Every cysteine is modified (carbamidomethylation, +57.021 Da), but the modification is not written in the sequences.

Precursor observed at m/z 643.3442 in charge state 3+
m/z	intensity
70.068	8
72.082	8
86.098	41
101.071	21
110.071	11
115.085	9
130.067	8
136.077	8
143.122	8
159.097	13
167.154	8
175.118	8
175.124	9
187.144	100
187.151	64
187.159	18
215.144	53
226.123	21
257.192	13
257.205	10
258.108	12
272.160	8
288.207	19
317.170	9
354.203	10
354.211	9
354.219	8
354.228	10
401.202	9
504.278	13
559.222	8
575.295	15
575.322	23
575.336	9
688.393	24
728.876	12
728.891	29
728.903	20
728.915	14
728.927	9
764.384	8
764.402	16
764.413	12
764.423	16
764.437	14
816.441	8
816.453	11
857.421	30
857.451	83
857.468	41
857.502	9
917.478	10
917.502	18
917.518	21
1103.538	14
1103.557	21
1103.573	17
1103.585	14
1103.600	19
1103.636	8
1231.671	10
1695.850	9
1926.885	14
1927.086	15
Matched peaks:
y1+ +R	175.118
y2+ +I	288.207
y4+ +SE	504.278
y5+ +A	575.322
y6+ +L	688.393
y7+ +Q	816.453
y8+ +T	917.502
y9+ +W	1103.585
y10+ +K	1231.671
y12++ +PQ	728.903
y13++ +A	764.413
y15++ +GE	857.451
b3+ +TLG	272.160
b4+ +E	401.202
y15-H2O+	1695.850
a2+	187.144
internal GEA	258.108
internal PQK	354.211
imm(L/I)	86.098
imm(Q)	101.071
Sequence: TLGEAPQKWTQLASEIR
Probability: 99%
Elemental formula: C85H138N24O27
Matched intensity: 40%
Cleavages seen: 13 of 16
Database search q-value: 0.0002
Protein: Adenosylhomocysteinase (ahcY, A0ABM9H7V4)
Species: Streptomyces globisporus
Residues the ladder does not order: T1-L2, P6-Q7, S14-E15

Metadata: The sample was sourced from Streptomyces globisporus. The sample: material: mycelium; setting: rhizosphere isolate of wild medicinal plants; medium: ISP-4 broth; time: 3 days growth; extract: intracellular proteins, tryptic digest. Proteolysis was carried out with trypsin. Data were collected on TripleTOF 5600.